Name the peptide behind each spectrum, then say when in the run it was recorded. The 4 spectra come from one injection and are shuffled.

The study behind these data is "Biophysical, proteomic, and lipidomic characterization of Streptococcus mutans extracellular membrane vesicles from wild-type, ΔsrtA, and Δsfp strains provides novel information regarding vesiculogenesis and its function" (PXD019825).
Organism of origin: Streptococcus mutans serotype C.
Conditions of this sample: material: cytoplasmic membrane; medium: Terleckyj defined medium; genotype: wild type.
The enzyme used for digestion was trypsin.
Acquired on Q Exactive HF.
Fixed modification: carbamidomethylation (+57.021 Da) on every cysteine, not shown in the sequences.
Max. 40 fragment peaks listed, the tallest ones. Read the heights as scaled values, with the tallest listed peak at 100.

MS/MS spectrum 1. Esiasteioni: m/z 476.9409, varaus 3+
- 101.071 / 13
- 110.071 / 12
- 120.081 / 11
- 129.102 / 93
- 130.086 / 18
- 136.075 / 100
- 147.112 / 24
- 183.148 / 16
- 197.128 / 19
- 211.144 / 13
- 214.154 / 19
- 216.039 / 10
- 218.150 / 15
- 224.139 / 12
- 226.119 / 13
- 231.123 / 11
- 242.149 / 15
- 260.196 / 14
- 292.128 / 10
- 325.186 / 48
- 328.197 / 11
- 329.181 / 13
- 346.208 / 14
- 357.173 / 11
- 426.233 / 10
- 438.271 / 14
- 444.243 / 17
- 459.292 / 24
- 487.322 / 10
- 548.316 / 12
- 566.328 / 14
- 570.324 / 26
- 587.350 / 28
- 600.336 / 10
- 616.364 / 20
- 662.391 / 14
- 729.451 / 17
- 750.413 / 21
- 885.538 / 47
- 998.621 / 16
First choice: QLPLNLYQIQAK [0.90]
Peak annotations: {"101.071": "a1+", "129.102": "y1-H2O+", "130.086": "y1-NH3+", "136.075": "immonium Y", "147.112": "y1+", "183.148": "internal-LP-CO", "211.144": "internal-LP", "214.154": "a2+", "218.150": "y2+", "224.139": "b2-H2O+", "242.149": "b2+", "292.128": "internal-YQ", "325.186": "internal-PLN", "328.197": "y3-H2O+", "329.181": "y3-NH3+", "346.208": "y3+", "438.271": "internal-LPLN", "459.292": "y4+", "548.316": "b5-H2O+", "566.328": "b5+", "570.324": "y5-NH3+", "587.350": "y5+", "662.391": "b6-NH3+", "750.413": "y6+"}
Another precursor seems to contribute: VSDKIGVIENLLK [z=3] - y2+ 260.196, y4+ 487.322, b6+ 600.336, y5+ 616.364, y6+ 729.451, y8+ 885.538, y9+ 998.621
tR = 77.0 min

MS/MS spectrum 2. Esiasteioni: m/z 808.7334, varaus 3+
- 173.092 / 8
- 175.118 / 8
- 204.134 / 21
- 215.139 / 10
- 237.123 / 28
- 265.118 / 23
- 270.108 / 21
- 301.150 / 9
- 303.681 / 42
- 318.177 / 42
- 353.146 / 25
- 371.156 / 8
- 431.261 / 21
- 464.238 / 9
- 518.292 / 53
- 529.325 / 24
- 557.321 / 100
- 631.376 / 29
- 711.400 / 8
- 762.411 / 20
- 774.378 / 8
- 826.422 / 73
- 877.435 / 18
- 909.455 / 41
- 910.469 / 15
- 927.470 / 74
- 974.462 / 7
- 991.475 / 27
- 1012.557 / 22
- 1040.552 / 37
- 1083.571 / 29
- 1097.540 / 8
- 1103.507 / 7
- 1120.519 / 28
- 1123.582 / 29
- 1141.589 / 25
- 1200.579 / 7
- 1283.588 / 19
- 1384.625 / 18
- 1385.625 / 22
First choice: RVIGMPGDTITYENDMLSINGK [0.99]
Peak annotations: {"204.134": "y2+", "215.139": "internal-TI", "237.123": "internal-TY-CO", "265.118": "internal-TY", "270.108": "internal-PGD", "301.150": "y3-NH3+", "318.177": "y3+", "371.156": "internal-PGDT", "431.261": "y4+", "464.238": "b9++", "518.292": "y5+", "529.325": "a5+", "557.321": "b5+", "631.376": "y6+", "711.400": "b7+", "762.411": "y7+", "774.378": "b14++", "826.422": "b8+", "877.435": "y8+", "909.455": "b9-H2O+", "927.470": "b9+", "974.462": "y9-NH3+", "991.475": "y9+", "1012.557": "a10+", "1040.552": "b10+", "1103.507": "y10-NH3+", "1120.519": "y10+", "1123.582": "b11-H2O+", "1141.589": "b11+", "1283.588": "y11+", "1384.625": "y12+", "1385.625": "y12+ isotope"}
tR = 84.4 min

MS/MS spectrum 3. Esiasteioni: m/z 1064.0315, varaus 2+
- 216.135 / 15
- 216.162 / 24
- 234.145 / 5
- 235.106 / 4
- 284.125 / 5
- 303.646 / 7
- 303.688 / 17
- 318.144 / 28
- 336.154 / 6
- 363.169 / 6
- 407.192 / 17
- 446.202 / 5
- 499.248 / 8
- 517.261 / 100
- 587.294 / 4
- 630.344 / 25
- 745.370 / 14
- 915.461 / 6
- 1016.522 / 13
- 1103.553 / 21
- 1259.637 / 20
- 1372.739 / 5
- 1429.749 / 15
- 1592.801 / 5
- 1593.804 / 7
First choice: ATYAQYGLGVSTGIDLPGESK [0.99]
Peak annotations: {"216.135": "y2-H2O+", "234.145": "y2+", "235.106": "internal-YA", "284.125": "internal-PGE", "318.144": "b3-H2O+", "336.154": "b3+", "407.192": "b4+", "499.248": "y5-H2O+", "517.261": "y5+", "630.344": "y6+", "745.370": "y7+", "915.461": "y9+", "1016.522": "y10+", "1103.553": "y11+", "1259.637": "y13+", "1372.739": "y14+", "1429.749": "y15+", "1592.801": "y16+", "1593.804": "y16+ isotope"}
tR = 88.4 min

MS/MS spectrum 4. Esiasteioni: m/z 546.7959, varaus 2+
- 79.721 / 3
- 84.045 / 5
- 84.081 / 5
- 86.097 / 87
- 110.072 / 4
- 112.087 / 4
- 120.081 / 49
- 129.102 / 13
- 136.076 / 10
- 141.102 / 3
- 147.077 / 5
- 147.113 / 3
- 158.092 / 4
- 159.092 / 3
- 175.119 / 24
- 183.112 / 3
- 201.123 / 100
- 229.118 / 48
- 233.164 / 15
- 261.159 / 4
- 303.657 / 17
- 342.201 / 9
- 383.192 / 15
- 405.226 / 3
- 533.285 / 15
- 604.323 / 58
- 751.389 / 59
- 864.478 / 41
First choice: DILFAQMVR [0.99]
Peak annotations: {"84.045": "immonium Q-NH3", "86.097": "immonium L/I", "112.087": "immonium R-NH3", "120.081": "immonium F", "158.092": "y1-NH3+", "175.119": "y1+", "201.123": "a2+", "229.118": "b2+", "233.164": "internal-LF-CO", "261.159": "internal-LF", "342.201": "b3+", "405.226": "y3+", "533.285": "y4+", "604.323": "y5+", "751.389": "y6+", "864.478": "y7+"}
tR = 86.5 min